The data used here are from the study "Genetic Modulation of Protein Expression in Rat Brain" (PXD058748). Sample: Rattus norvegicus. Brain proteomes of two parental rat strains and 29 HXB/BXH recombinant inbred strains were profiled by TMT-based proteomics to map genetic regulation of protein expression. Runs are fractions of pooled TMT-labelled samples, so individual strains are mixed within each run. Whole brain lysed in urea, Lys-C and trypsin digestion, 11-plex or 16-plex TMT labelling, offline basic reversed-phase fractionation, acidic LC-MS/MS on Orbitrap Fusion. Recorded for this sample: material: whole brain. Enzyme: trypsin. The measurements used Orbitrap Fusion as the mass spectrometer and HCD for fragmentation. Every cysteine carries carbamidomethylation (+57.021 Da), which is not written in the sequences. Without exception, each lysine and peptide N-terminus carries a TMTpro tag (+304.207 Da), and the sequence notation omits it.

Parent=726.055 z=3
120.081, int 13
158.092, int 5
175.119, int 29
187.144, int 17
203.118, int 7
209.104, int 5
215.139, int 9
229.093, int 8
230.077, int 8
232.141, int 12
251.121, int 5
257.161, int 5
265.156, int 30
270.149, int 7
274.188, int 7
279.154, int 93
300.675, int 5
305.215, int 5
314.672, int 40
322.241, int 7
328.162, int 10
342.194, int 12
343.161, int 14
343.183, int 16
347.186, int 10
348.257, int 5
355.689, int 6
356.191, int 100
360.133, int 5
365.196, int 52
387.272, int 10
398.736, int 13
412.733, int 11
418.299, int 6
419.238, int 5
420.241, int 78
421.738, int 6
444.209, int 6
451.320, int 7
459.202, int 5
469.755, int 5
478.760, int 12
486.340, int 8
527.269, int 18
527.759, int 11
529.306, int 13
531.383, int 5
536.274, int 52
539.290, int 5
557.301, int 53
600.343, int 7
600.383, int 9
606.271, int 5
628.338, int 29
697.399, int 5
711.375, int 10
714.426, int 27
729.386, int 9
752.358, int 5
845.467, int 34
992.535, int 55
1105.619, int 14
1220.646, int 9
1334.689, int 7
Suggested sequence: DHATLNDIFMNNVIVR - secure
Mods: only the fixed ones; Chemical formula: C89[13C]7H155N25[15N]2O28S; Intensity explained: 85%; From protein: SLIT-ROBO Rho GTPase activating protein 3 (Srgap3, A0A8I6GHT9); Position in protein: 112-127; Protein's organism: Rattus norvegicus; Precursor neutral mass: 2175.143 Da
Peaks accounted for: 120.081 [immonium F], 158.092 [y1-NH3], 175.119 [y1], 187.144 [internal-TL-CO], 209.104 [internal-HA], 215.139 [internal-TL], 229.093 [internal-NN], 230.077 [internal-ND], 257.161 [y2-NH3], 270.149 [b2-H2O(2+)], 274.188 [y2], 279.154 [b2(2+)], 305.215 [tag ion], 314.672 [b3(2+)], 328.162 [internal-NNV], 343.161 [internal-LND], 356.191 [b4-H2O(2+)], 360.133 [internal-MNN], 365.196 [b4(2+)], 387.272 [y3], 412.733 [b5-H2O(2+)], 420.241 [b1], 421.738 [b5(2+)], 444.209 [internal-TLND], 459.202 [internal-MNNV], 469.755 [b6-H2O(2+)], 478.760 [b6(2+)], 486.340 [y4], 527.269 [b7-H2O(2+)], 527.759 [b7-NH3(2+)], 529.306 [a2], 536.274 [b7(2+)], 539.290 [b2-H2O], 557.301 [b2], 600.343 [a3], 600.383 [y5], 628.338 [b3], 697.399 [y6-NH3], 711.375 [b4-H2O], 714.426 [y6], 729.386 [b4], 845.467 [y7], 992.535 [y8], 1105.619 [y9], 1220.646 [y10], 1334.689 [y11]